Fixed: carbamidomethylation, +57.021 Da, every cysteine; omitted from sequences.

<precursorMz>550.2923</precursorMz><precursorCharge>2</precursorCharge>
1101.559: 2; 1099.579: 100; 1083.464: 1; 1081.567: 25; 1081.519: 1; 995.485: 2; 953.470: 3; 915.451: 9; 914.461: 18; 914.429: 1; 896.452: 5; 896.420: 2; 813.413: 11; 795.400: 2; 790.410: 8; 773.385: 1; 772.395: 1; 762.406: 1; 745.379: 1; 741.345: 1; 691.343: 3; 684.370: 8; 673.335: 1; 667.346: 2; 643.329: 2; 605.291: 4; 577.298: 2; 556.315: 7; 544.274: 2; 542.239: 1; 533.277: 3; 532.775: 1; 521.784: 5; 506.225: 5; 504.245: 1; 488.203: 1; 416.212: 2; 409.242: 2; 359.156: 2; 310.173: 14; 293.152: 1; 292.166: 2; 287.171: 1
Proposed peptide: GKTEQFVYK
Assignment confidence: 99%
Modified residues: none | Theoretical neutral mass: 1098.5710 Da | Bond coverage: 8 of 8 | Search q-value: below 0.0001 | Residues the ladder does not order: none
Fragment assignments: 1099.579 prec, 914.461 y7, 310.173 y2, 813.413 y6, 790.410 b7, 684.370 y5, 556.315 y4, 521.784 y8 2+, 506.225 internal-TEQF, 896.452 y7-H2O, 691.343 b6, 953.470 b8, 359.156 internal-TEQ, 667.346 y5-NH3, 795.400 y6-H2O, 544.274 b5, 292.166 y2-H2O, 409.242 y3, 416.212 b4, 772.395 b7-H2O, 673.335 b6-H2O, 773.385 b7-NH3, 504.245 internal-EQFV, 293.152 y2-NH3, 287.171 b3

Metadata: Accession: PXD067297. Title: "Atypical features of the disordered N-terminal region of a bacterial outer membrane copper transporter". Species sampled: Caulobacter vibrioides NA1000. Protease: trypsin. Recorded on timsTOF Pro.